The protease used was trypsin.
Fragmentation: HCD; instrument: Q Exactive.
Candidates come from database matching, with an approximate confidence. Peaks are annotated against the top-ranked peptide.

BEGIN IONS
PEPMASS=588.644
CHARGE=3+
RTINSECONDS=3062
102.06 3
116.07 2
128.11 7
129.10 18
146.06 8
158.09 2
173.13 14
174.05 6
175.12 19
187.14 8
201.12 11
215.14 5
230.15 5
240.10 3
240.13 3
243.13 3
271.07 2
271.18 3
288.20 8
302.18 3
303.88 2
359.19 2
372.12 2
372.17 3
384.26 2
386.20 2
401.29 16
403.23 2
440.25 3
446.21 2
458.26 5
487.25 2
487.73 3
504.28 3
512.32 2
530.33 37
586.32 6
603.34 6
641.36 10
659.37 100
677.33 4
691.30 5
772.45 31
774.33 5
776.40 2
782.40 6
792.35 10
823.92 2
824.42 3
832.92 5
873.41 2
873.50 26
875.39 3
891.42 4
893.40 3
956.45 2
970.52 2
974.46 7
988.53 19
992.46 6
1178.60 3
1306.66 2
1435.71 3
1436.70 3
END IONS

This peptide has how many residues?
It has 14 residues.

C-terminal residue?
Residue: arginine (R).

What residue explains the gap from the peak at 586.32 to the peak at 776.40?
Subtraction gives 190.08, which matches the residue mass of tryptophan (W) with oxidation to kynurenine (190.07).

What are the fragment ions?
[(659.37, "y5"), (530.33, "y4"), (772.45, "y6"), (873.50, "y7"), (988.53, "y8"), (175.12, "y1"), (401.29, "y3"), (173.13, "a2"), (201.12, "b2"), (641.36, "y5-H2O"), (288.20, "y2"), (187.14, "internal TI-CO"), (974.46, "b8-H2O"), (992.46, "b8"), (586.32, "b5"), (782.40, "y12++"), (230.15, "internal TK"), (215.14, "internal TI"), (832.92, "y13++"), (458.26, "b4"), (891.42, "b7"), (271.18, "y2-NH3"), (824.42, "y13-H2O++ isotope"), (1178.60, "y9"), (102.06, "immonium E"), (243.13, "internal IE"), (440.25, "b4-H2O"), (372.17, "internal IEE"), (1436.70, "y11 isotope"), (487.73, "b8-H2O++"), (1435.71, "y11"), (776.40, "b6"), (1306.66, "y10"), (970.52, "y8-H2O"), (823.92, "y13-H2O++"), (512.32, "y4-H2O"), (873.41, "b7-H2O"), (359.19, "internal TKE"), (446.21, "b7++"), (487.25, "internal TKEQ"), (386.20, "internal KEQ"), (384.26, "y3-NH3"), (158.09, "y1-NH3")]

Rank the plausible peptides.
  VTKEQW[Trp->Kynurenin]DTIEELIR (90%)

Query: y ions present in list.
y1, y2, y3, y4, y5, y6, y7, y8, y9, y10, y11, y12 and y13.